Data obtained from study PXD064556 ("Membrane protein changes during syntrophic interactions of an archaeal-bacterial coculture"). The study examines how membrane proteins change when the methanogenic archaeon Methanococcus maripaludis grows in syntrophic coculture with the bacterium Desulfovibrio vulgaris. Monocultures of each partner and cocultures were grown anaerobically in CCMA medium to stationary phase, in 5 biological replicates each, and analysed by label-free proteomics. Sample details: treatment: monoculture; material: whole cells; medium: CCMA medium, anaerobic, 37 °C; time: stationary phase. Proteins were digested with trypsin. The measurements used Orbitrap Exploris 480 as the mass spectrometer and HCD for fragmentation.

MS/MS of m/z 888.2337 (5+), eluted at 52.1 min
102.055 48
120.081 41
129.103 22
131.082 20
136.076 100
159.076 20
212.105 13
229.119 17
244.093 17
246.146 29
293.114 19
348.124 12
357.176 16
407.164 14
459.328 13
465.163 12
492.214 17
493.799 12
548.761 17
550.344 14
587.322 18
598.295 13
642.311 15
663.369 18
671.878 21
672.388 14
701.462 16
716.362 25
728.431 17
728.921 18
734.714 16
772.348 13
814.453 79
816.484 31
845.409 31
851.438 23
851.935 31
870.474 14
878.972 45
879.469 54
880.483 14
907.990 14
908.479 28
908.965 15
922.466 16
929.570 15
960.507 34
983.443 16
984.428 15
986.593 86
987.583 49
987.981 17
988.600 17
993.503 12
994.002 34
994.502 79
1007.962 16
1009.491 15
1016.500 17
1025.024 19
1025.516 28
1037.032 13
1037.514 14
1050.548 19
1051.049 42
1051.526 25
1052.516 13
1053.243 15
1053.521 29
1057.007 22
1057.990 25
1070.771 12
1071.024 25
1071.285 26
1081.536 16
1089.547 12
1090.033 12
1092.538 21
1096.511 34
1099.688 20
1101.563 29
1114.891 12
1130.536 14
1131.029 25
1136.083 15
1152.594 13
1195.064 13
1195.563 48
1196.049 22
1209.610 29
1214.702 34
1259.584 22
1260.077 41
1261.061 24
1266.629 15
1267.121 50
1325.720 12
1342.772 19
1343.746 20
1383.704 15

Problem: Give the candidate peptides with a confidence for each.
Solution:
1. ASAM[Oxidation]DPSHVALVSMEMPKDVFEEYEGDIQDIGIDLEALKK (99%)

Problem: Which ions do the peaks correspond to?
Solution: 102.06 -> E immonium, 120.08 -> F immonium, 129.10 -> y1-18, 131.08 -> a2, 136.08 -> Y immonium, 159.08 -> b2, 212.11 -> b3-18, 229.12 -> int. DI, 244.09 -> int. QD, 293.11 -> int. EY, 348.12 -> int. SME, 357.18 -> int. DIQ, 407.16 -> b8^2, 459.33 -> y4, 465.16 -> int. YEGD, 492.21 -> b10^2, 493.80 -> y9^2, 548.76 -> b11^2, 550.34 -> y10^2, 587.32 -> int. PKDVF, 598.30 -> b12^2, 663.37 -> y12-17^2, 671.88 -> y12^2, 701.46 -> y6, 716.36 -> int. PKDVFE, 728.43 -> y13^2, 814.45 -> y15^2, 816.48 -> y7, 870.47 -> y16-17^2, 878.97 -> y16^2, 879.47 -> y16^2 13C, 929.57 -> y8, 960.51 -> y17^2, 983.44 -> b10, 986.59 -> y9, 1016.50 -> y18-17^2, 1025.02 -> y18^2, 1052.52 -> y27^3, 1057.01 -> b20^2, 1081.54 -> y28^3, 1089.55 -> y19^2, 1096.51 -> b11, 1099.69 -> y10, 1130.54 -> b21^2, 1131.03 -> b21^2 13C, 1195.06 -> b22^2, 1195.56 -> b12, 1214.70 -> y11, 1259.58 -> b23^2, 1260.08 -> b23^2 13C, 1325.72 -> y12-17, 1342.77 -> y12

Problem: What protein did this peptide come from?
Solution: DNA polymerase sliding clamp (pcn, Q6LWJ8, Methanococcus maripaludis), residues 36 to 75.

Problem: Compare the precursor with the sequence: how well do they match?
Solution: With a calculated m/z of 888.2295, the error comes to +4.7 ppm.